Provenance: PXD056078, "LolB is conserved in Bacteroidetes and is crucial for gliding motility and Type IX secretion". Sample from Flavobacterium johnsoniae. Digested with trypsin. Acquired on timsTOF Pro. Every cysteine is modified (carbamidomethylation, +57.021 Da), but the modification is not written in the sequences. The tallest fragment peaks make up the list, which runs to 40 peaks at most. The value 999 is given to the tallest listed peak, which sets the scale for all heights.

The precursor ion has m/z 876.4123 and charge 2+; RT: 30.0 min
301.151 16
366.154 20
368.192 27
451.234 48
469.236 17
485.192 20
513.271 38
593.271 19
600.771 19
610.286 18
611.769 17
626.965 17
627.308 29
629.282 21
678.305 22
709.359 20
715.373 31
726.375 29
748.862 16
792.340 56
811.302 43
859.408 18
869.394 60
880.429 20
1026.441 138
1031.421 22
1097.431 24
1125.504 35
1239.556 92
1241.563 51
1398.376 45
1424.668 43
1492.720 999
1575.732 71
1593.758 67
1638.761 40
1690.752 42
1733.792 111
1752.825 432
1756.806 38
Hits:
1. GTTPGVNVSFNSGNMNR: fairly high, 90%
Modifications: none | Calculated mass: 1750.8057 Da | Intensity explained: 58% | Backbone bonds with an ion: 7 of 16 | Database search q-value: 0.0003 | Measured neutral mass: 1750.810 Da
Fragment annotation: y6 678.305; y7 +N 792.340; y9 +SF 1026.441; y10 +V 1125.504; y11 +N 1239.556; y14 +PGV 1492.720; y15 +T 1593.758; b6 513.271; b7 +N 627.308; b8 +V 726.375; y11-NH3^2+ 611.769; y15-H2O 1575.732; b7-NH3 610.286; b8-NH3 709.359; internal NVS 301.151; internal PGVN 368.192